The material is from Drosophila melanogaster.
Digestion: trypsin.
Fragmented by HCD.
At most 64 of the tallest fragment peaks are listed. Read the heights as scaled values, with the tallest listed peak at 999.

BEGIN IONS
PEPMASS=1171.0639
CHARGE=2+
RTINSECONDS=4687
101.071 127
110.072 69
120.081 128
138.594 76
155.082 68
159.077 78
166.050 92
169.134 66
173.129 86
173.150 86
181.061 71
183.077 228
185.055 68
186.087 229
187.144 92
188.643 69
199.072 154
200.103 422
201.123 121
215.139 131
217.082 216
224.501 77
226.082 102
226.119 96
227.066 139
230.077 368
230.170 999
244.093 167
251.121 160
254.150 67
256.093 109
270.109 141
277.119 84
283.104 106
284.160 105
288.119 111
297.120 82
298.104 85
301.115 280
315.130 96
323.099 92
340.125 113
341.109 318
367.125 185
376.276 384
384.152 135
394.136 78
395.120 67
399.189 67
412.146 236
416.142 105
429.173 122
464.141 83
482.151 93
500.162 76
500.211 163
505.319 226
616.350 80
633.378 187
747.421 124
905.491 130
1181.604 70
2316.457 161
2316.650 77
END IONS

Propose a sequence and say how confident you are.
AQDNADTVTIMFESANQEK(tmt)
Estimated confidence: confident

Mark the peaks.
376.276,y1
505.319,y2
633.378,y3
747.421,y4
905.491,y6
1181.604,y8
200.103,b2
315.130,b3
429.173,b4
500.211,b5
616.350,y3-NH3
183.077,b2-NH3
297.120,b3-H2O
298.104,b3-NH3
412.146,b4-NH3
270.109,int ADT-H2O
288.119,int ADT
301.115,int DNA
416.142,int DNAD
101.071,imm(Q)
120.081,imm(F)
230.170,cleaved tag

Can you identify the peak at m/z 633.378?
At m/z 633.378 the ion is y3, which denotes the last 3 residues (QEK), charge 1+.

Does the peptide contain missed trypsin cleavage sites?
No missed sites.